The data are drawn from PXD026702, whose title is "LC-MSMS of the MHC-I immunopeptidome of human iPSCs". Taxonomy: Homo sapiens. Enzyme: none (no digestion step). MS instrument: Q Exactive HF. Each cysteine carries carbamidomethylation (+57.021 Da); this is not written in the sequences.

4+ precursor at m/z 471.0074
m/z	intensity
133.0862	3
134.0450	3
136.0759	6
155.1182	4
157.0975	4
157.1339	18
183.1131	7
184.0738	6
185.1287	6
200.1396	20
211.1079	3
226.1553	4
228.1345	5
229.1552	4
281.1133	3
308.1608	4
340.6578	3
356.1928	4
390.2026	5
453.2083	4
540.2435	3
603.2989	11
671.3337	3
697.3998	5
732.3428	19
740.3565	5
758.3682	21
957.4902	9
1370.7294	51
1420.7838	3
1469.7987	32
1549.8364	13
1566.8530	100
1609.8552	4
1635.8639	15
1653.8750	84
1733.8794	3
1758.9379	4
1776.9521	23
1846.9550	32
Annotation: 603.2989 = y4; 732.3428 = y5 +E; 957.4902 = y7 +PK; 1370.7294 = y11; 1469.7987 = y12 +V; 1566.8530 = y13 +P; 1653.8750 = y14 +S; 228.1345 = b2 +NL; 1549.8364 = y13-NH3; 1635.8639 = y14-H2O; 211.1079 = b2-NH3; 200.1396 = a2; 157.0975 = VG internal; 226.1553 = PK internal
Candidate sequences:
1. NLSPVGRVTPKEWRNQ (good, 90%)
Modified residues: none; Chemical formula: C82H133N27O24; Matched intensity: 66%; Bond coverage: 7 of 15; Protein: Cytochrome c oxidase subunit 7B, mitochondrial (COX7B, P24311); Location: 65-80; Observed mass: 1880.000 Da